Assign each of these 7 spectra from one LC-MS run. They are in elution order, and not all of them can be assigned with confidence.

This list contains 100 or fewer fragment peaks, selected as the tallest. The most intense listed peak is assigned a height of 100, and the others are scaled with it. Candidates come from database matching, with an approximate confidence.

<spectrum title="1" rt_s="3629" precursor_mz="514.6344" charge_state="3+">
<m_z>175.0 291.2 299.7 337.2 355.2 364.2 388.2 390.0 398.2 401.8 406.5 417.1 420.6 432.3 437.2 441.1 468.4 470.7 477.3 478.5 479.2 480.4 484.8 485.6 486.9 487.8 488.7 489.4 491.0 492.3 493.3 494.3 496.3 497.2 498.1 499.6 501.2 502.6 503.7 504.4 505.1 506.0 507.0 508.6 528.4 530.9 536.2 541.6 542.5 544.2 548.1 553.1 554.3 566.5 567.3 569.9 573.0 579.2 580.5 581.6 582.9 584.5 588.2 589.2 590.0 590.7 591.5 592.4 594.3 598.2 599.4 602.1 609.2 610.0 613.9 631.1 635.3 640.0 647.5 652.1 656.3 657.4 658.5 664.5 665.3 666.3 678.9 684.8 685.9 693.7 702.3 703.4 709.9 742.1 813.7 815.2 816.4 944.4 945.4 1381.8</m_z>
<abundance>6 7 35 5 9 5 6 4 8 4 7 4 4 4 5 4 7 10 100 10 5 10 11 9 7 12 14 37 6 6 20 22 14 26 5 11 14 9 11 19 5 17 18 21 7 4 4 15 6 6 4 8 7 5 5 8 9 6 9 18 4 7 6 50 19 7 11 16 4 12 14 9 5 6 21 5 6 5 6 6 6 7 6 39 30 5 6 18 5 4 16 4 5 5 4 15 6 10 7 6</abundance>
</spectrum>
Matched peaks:
m/z 175.0: y1 +R
m/z 388.2: y3 +GR
m/z 501.2: y4 +L
m/z 598.2: y5 +P
m/z 299.7: y5^2
m/z 364.2: y6^2 +E
m/z 420.6: y7^2 +L
m/z 477.3: y8^2 +L
m/z 591.5: y10^2 +LD
m/z 664.5: y11^2 +F
m/z 589.2: b4
m/z 702.3: b5 +L
m/z 815.2: b6 +L
m/z 944.4: b7 +E
m/z 684.8: b11^2
m/z 355.2: y6-H2O^2
m/z 508.6: parent-H2O^3
m/z 590.0: b4+i
m/z 703.4: b5+i
m/z 816.4: b6+i
m/z 945.4: b7+i
Putative peptide: [Carbamidomethyl]-RFLDLLEPLGRR
Assignment confidence: toss-up, 60%
Next best: RFLD[Carbamidomethyl]LLEPLGRR [long shot, 10%]; something else [long shot, 30%]

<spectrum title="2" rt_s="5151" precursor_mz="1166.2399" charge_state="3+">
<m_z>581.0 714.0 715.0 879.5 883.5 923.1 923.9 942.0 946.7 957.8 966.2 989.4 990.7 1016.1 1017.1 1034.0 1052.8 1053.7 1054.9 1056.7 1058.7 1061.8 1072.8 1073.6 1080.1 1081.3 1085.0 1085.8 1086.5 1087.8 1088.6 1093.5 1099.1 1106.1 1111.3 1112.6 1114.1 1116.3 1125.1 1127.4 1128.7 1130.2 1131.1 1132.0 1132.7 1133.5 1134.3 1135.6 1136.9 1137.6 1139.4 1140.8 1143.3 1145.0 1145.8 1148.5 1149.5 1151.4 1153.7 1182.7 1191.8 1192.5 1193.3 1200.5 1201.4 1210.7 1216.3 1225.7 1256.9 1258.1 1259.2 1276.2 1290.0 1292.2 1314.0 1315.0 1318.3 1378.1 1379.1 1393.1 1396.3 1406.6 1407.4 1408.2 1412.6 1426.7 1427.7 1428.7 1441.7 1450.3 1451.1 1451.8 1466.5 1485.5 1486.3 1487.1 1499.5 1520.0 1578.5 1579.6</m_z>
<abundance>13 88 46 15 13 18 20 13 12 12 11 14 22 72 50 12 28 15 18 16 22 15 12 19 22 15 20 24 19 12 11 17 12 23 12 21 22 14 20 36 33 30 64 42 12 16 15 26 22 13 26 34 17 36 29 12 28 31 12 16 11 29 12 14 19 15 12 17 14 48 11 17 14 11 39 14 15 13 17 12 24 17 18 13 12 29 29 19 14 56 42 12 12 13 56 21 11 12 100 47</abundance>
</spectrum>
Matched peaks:
m/z 1192.5: y10
m/z 1426.7: y12 +PH
m/z 714.0: y12^2
m/z 923.1: y16^2
m/z 1016.1: y18^2 +GE
m/z 1072.8: y19^2 +I
m/z 1314.0: y23^2
m/z 1450.3: y26^2 +SGE
m/z 1578.5: y29^2 +GQA
m/z 1225.7: b13
m/z 1520.0: b29^2
m/z 1427.7: y12+i
Putative peptide: AGNVGQASGELLQQIGESDTDPHFQDVLMQLAK
Assignment confidence: near certain, 99%

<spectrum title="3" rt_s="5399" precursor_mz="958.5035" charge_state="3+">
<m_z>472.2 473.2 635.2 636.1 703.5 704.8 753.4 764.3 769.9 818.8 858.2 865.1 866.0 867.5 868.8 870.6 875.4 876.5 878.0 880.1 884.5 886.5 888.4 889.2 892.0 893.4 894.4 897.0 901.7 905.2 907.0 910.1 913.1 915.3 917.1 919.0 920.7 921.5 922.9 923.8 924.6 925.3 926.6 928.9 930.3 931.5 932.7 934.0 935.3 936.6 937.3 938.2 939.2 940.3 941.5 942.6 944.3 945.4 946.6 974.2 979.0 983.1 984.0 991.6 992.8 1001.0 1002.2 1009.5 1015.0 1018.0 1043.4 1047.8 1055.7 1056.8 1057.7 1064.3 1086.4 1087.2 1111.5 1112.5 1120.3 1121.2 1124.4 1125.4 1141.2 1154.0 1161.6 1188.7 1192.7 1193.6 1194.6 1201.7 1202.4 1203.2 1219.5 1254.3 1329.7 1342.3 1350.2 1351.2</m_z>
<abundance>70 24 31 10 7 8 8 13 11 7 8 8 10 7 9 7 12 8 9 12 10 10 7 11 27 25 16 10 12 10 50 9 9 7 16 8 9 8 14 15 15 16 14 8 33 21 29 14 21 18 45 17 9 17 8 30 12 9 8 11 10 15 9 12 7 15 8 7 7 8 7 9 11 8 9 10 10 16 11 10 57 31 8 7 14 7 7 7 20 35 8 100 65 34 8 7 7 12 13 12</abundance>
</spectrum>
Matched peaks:
m/z 472.2: y4
m/z 635.2: y5 +Y
m/z 764.3: y6 +E
m/z 932.7: y16^2
m/z 884.5: b16^2
m/z 991.6: b18^2 +TL
m/z 1055.7: b19^2 +Q
m/z 1120.3: b20^2 +E
m/z 1201.7: b21^2 +Y
m/z 1350.2: b24^2 +PSI
m/z 875.4: y7-NH3 or b16-H2O^2
m/z 473.2: y4+i
m/z 636.1: y5+i
Putative peptide: [Carbamidomethyl]-GRQLDALAQQIATLC[Carbamidomethyl]ATLQEYPSIR
Assignment confidence: long shot, 30%
Next best: something else [likely, 70%]

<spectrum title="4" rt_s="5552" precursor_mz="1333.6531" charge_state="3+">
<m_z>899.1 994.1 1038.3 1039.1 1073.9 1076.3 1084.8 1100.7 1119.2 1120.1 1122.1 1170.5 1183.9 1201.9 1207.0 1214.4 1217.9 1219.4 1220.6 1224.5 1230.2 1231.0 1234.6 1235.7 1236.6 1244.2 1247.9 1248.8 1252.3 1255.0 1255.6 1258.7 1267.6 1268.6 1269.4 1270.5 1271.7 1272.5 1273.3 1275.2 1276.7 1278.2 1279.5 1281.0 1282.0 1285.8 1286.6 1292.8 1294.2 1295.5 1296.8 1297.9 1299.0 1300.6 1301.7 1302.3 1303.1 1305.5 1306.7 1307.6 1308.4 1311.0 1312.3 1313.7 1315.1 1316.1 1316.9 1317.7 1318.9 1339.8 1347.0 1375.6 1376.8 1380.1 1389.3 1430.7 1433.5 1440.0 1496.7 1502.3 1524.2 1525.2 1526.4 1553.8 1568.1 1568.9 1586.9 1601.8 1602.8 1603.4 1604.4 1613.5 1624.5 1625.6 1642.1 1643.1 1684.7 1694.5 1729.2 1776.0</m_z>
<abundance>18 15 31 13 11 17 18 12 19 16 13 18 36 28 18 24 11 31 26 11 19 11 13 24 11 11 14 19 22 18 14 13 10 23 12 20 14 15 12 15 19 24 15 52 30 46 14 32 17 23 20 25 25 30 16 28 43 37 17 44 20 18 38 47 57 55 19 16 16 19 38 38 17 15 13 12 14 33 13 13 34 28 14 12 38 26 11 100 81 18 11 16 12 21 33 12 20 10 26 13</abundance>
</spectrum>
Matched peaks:
m/z 1183.9: y21^2
m/z 1219.4: y22^2 +A
m/z 1339.8: y24^2 +QL
m/z 1375.6: y25^2 +A
m/z 1524.2: y28^2 +GLQ
m/z 1568.1: y29^2 +S
Putative peptide: AAEEAASSFSGLQAQLAQAEQLAQSLQETAHQEQDALK isolated at M+1
Assignment confidence: likely, 75%
Next best: something else [long shot, 25%]

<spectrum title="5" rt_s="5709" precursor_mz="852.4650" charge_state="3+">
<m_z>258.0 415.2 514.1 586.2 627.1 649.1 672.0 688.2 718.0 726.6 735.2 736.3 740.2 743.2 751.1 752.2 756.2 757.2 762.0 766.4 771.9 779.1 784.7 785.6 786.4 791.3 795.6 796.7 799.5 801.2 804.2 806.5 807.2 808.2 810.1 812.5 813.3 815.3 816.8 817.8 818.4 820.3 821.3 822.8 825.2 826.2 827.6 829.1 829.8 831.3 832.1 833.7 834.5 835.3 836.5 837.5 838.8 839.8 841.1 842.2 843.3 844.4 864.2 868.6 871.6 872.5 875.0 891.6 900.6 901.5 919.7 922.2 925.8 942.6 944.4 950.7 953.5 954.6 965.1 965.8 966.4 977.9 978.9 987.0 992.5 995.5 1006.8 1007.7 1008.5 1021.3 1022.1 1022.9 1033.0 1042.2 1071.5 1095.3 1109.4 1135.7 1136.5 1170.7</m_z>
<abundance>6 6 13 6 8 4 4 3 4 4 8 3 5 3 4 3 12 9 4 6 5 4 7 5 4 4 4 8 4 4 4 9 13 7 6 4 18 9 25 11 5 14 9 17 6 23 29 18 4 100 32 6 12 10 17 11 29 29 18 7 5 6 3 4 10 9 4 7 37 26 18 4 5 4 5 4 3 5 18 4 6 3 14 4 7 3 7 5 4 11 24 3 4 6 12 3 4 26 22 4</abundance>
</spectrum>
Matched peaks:
m/z 806.5: y15^2
m/z 900.6: y17^2 +GM
m/z 965.1: y18^2 +E
m/z 1071.5: y20^2 +VL
m/z 1135.7: y21^2 +E
m/z 415.2: b3 +[Carbamidomethyl]-DIE
m/z 514.1: b4 +V
m/z 627.1: b5 +L
m/z 756.2: b6 +E
m/z 813.3: b7 +G
m/z 944.4: b8 +M
m/z 836.5: y8-H2O
m/z 837.5: y8-H2O+i
Putative peptide: [Carbamidomethyl]-DIEVLEGMPLFAELSGNLVPVKK
Assignment confidence: toss-up, 40%
Next best: something else [toss-up, 60%]

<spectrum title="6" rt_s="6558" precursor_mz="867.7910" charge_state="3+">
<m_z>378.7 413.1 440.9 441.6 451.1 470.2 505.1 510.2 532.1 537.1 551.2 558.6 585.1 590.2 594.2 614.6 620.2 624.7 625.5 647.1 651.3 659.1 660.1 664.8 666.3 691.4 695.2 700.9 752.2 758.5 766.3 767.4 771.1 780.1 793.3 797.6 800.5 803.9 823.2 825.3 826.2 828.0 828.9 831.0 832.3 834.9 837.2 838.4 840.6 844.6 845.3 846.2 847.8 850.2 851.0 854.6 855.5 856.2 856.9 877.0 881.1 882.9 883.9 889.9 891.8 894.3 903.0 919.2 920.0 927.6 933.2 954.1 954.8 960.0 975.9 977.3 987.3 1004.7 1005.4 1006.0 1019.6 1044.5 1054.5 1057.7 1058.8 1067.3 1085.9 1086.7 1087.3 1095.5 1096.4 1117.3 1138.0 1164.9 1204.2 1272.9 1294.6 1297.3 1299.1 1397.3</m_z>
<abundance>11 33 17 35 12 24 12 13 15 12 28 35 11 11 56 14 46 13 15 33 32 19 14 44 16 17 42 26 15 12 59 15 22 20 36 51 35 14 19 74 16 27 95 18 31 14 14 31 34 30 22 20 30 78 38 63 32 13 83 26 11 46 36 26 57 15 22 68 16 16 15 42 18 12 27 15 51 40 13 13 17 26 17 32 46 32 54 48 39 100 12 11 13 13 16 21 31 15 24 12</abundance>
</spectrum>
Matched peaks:
m/z 594.2: y5
m/z 695.2: y6 +T
m/z 766.3: y7 +A
m/z 837.2: y8 +A
m/z 470.2: b4
m/z 882.9: b16^2
m/z 954.1: b18^2 +AA
m/z 1004.7: b19^2 +T
m/z 767.4: y7+i
Putative peptide: [Carbamidomethyl]-AQNVPLPVSTLVEFVIAATDC[Carbamidomethyl]TAK
Assignment confidence: long shot, 35%
Next best: something else [likely, 65%]

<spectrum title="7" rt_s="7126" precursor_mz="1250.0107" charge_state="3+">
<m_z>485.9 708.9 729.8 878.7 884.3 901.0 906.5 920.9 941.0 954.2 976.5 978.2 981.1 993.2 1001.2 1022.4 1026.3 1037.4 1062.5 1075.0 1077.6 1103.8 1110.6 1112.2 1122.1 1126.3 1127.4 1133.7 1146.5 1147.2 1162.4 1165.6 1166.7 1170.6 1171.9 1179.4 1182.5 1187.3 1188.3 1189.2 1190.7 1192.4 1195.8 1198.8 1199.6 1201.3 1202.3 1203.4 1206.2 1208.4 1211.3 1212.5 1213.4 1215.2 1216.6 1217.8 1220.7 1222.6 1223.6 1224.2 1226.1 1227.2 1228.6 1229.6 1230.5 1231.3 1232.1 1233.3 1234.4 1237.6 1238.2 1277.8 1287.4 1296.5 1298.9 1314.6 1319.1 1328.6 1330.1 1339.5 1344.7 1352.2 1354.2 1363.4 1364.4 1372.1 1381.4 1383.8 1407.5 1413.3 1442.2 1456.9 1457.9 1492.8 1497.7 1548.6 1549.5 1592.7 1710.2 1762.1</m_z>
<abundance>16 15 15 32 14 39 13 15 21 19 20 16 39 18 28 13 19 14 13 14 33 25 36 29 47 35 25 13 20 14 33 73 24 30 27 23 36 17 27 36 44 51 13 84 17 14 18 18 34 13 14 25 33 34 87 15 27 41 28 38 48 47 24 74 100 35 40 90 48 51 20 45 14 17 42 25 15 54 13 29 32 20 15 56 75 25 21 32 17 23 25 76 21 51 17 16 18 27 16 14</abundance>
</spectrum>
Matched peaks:
m/z 941.0: y16^2
m/z 976.5: y17^2 +A
m/z 1126.3: y20^2 +N[Deamidated]AL
m/z 1182.5: y21^2 +I
m/z 1328.6: y23^2 +YQ
m/z 1413.3: y25^2 +VA
m/z 1456.9: y26^2 +S
m/z 1492.8: y27^2 +A
m/z 1592.7: y29^2 +SL
m/z 1022.4: b10
m/z 1497.7: b14
Putative peptide: AYTTQSLASVAYQIN[Deamidated]ALANNVLQLLDIQASQLRR
Assignment confidence: likely, 75%
Next best: something else [long shot, 25%]

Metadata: For digestion, trypsin was used. MS/MS fragmentation: CID. Expect fragment mass errors of up to 0.5 m/z.